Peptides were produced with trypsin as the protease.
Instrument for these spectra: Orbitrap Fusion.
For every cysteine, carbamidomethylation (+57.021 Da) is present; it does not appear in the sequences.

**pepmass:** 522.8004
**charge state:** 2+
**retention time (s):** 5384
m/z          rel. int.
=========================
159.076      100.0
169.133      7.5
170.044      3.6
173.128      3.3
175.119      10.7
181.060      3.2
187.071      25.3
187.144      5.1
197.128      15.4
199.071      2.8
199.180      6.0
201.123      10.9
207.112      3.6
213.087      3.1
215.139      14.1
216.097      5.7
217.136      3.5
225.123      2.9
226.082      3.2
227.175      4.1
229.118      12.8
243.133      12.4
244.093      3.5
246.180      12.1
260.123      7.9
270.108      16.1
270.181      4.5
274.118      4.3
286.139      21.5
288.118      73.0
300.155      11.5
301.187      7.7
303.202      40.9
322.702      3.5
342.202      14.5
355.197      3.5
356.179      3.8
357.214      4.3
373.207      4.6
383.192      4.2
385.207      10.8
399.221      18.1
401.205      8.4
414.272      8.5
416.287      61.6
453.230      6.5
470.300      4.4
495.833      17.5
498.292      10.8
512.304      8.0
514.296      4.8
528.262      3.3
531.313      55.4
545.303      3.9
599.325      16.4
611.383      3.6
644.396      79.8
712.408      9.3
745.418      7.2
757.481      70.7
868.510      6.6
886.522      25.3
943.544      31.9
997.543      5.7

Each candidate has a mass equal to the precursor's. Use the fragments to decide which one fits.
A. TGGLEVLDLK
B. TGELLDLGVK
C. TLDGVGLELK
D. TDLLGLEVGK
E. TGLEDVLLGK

Option B. b and y ion matches: 4 for A, 12 for B, 2 for C, 2 for D and 6 for E.

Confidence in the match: near certain, 99%
Annotated peaks:
b(2)+: 159.076
y(6)+: 644.396
b(3)+: 288.118
y(7)+: 757.481
y(4)+: 416.287
y(5)+: 531.313
y(3)+: 303.202
y(9)+: 943.544
int GE: 187.071
y(8)+: 886.522
int DLG: 286.139
int LDLG: 399.221
b(3)-H2O+: 270.108
int LLD: 342.202
int EL-CO: 215.139
int LD: 229.118
int EL: 243.133
y(2)+: 246.180
int GEL: 300.155
int LD-CO: 201.123
int DLGV: 385.207
b(4)+: 401.205
a(3)+: 260.123
y(8)-H2O+: 868.510
int LL-CO: 199.180
a(4)+: 373.207
int LGV: 270.181
b(4)-H2O+: 383.192
int LL: 227.175
y(6)++: 322.702
int EL-H2O: 225.123